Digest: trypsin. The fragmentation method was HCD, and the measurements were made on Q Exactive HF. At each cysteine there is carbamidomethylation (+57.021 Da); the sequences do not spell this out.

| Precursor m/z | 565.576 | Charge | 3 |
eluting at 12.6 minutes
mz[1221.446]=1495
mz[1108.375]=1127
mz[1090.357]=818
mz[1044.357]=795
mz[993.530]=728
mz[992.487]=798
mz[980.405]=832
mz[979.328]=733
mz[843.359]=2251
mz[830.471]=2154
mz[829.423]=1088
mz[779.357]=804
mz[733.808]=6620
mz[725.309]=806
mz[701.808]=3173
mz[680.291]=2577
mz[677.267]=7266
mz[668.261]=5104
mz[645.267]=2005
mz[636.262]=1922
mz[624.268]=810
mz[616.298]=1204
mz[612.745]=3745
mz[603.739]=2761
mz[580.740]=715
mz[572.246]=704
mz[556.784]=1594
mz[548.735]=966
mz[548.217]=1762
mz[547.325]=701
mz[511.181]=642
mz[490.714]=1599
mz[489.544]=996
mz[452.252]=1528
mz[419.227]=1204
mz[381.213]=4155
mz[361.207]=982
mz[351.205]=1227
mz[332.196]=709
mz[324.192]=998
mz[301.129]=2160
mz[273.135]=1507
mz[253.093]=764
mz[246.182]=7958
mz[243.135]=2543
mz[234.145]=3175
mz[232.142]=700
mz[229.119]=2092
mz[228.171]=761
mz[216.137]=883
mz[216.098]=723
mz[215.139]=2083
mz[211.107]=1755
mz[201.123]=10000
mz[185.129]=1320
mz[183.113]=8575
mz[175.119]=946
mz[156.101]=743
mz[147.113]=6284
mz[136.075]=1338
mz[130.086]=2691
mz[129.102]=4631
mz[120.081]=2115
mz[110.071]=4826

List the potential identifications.
EVLEEDHYGM[Oxidation]DDVK
Est. probability: 99%

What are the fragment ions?
mz,ion
147.113,y1
246.182,y2
361.207,y3
680.291,y6
843.359,y7
980.405,y8
490.714,y8 2+
548.217,y9 2+
612.745,y10 2+
677.267,y11 2+
733.808,y12 2+
489.544,y12 3+
229.119,b2
129.102,y1-H2O
130.086,y1-NH3
228.171,y2-H2O
616.298,y6-CH4SO
779.357,y7-CH4SO
603.739,y10-H2O 2+
645.267,y11-CH4SO 2+
668.261,y11-H2O 2+
701.808,y12-CH4SO 2+
211.107,b2-H2O
324.192,b3-H2O
201.123,a2
215.139,int LE-CO
243.135,int LE
253.093,int DH
273.135,int HY-CO
301.129,int HY
511.181,int EEDH
110.071,H immonium
136.075,Y immonium